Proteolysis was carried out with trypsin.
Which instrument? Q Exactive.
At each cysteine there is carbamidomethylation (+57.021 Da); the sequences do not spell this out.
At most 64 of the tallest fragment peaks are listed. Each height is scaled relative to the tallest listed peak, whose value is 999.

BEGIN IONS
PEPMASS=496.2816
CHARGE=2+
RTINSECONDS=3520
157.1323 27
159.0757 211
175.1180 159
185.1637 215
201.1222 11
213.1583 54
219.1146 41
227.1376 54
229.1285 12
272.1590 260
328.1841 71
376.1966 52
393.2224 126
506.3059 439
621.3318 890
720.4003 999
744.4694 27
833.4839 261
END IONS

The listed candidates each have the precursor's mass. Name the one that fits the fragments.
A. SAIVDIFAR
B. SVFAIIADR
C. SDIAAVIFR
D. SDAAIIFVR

Answer: A

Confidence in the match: 99%
Fragment assignments:
175.1180 → y_1
393.2224 → y_3
506.3059 → y_4
621.3318 → y_5
720.4003 → y_6
833.4839 → y_7
159.0757 → b_2
272.1590 → b_3
229.1285 → y_2-NH3
376.1966 → y_3-NH3
185.1637 → int IV-CO
213.1583 → int IV
328.1841 → int IVD